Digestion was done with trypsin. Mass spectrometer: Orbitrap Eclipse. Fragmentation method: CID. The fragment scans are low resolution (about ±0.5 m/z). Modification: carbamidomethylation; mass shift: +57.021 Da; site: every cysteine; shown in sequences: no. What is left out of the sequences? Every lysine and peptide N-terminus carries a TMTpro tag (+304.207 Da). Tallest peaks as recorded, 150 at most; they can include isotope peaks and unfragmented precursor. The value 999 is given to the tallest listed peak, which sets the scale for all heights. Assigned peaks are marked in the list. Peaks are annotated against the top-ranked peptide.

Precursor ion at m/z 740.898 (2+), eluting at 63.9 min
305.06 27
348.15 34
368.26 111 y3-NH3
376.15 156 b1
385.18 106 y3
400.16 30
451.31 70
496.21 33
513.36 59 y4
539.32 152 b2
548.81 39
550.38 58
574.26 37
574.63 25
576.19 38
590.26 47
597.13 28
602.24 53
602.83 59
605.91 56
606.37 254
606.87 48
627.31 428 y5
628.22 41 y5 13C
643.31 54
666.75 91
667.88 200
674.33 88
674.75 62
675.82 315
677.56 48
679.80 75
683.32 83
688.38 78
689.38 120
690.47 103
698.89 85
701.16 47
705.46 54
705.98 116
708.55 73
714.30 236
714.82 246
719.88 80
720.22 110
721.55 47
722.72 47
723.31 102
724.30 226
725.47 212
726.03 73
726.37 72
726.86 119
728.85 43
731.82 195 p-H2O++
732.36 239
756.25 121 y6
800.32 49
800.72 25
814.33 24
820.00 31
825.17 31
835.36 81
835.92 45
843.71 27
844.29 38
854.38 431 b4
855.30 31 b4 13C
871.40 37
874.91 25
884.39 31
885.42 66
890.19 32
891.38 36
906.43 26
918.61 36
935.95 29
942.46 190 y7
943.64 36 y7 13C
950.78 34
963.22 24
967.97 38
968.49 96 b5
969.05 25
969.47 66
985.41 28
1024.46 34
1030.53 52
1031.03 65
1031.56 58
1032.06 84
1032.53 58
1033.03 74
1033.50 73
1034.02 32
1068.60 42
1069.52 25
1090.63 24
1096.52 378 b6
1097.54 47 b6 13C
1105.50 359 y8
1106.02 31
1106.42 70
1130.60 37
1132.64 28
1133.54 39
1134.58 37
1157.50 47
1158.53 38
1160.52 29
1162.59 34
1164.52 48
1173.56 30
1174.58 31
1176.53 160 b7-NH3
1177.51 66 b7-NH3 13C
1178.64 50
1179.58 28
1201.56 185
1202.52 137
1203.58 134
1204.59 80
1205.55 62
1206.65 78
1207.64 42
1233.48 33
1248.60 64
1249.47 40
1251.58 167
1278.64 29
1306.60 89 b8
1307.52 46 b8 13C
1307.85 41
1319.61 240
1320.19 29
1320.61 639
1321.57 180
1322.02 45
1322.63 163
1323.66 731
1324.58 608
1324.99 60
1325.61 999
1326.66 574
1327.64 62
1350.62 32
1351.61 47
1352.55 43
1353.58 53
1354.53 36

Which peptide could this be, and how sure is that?
AYWENQPLR
Certainty: near certain